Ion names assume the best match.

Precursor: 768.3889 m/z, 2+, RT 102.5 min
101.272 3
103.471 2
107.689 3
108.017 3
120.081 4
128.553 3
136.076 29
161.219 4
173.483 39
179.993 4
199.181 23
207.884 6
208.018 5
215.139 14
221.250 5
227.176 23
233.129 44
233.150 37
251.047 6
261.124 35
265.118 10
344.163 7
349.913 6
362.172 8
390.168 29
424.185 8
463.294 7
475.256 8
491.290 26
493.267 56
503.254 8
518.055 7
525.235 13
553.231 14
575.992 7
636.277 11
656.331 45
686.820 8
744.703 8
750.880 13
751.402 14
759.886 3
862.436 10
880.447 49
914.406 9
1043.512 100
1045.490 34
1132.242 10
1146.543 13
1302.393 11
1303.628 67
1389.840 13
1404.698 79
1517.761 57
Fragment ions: y2 +TL (233.150), y4 +PY (493.267), y5 +Y (656.331), y8 +PYE (1045.490), y9 +T (1146.543), b2 +LI (227.176), b4 +YT (491.290), b6 +PY (751.402), b7 +E (880.447), b8 +Y (1043.512), b10 +PY (1303.628), y2-H2O (215.139), y4-H2O (475.256), b7-H2O (862.436), a2 (199.181), a4 (463.294), internal-PY-CO (233.129), internal-PY (261.124), internal-YT (265.118), internal-YTP-H2O (344.163), internal-YTP (362.172), internal-PYE (390.168), internal-YPY (424.185), internal-YTPY (525.235), internal-PYEY (553.231), imm(Y) (136.076)
Candidate: LIYTPYEYPYTL (prob. 99%)
Calculated mass: 1534.7595 Da
Matched intensity: 68%
Bonds covered: 7 of 11
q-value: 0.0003
From protein: KH domain-containing RNA-binding protein QKI (QKI, Q96PU8)

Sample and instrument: The sample analysed here came from Homo sapiens. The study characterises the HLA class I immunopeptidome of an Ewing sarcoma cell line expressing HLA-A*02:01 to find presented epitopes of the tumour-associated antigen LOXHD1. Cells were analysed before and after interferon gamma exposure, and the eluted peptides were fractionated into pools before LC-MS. Sample details: run type: fraction series; strain: SK-N-MC expressing HLA-A*02:01; material: cells; health: Ewing sarcoma; treatment: untreated; extract: HLA class I peptides (bb7.2 immunoprecipitation); fraction: 3. No protease step here; the peptides were measured undigested. Measured on Orbitrap Fusion.